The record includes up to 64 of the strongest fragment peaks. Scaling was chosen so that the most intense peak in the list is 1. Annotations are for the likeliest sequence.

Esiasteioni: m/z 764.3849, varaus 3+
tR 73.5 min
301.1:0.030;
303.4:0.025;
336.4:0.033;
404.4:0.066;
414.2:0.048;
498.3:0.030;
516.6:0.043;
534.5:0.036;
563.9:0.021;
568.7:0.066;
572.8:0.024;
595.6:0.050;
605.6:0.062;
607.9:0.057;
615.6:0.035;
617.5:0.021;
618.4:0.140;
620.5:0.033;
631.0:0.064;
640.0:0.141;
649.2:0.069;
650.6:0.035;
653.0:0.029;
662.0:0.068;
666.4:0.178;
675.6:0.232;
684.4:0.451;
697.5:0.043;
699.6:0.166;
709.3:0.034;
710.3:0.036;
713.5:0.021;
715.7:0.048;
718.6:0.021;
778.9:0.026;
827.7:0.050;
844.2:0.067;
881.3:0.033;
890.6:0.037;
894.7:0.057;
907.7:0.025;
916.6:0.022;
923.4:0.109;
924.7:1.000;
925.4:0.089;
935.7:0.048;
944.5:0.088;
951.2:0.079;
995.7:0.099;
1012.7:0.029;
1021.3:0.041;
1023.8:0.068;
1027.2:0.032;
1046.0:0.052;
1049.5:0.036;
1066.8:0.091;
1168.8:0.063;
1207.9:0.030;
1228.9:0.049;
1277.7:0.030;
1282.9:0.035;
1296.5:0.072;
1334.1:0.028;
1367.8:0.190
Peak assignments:
ion	m/z
y4	404.4
b15-H2O++	675.6
b15++	684.4
y7	699.6
y8	827.7
y19++	916.6
y9	924.7
b20++	944.5
y10	995.7
b22++	1023.8
y11	1066.8
b15	1367.8
Potential peptides:
* AGHPPGSYTQASAAAPQPVVASAR [0.90]
PTMs: none | Chemical formula: C99H155N31O32 | Theoretical neutral mass: 2290.1454 Da | Cleavages seen: 8 of 23 | Protein: Rabphilin-3A (RPH3A, Q06846) | Residues: 357-380 | Measured neutral mass: 2290.133 Da | Order not shown by the fragments: A1-P5, G6-A13, P18-V20, A21-S22, A23-R24

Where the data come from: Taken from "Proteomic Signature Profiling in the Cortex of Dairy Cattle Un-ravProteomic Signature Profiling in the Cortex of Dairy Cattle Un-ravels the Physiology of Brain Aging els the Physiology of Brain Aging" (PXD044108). Organism: Bos taurus. The proteins had been digested by trypsin. Instrument = LTQ Orbitrap; fragmentation = CID. Expect fragment mass errors of up to 0.5 m/z.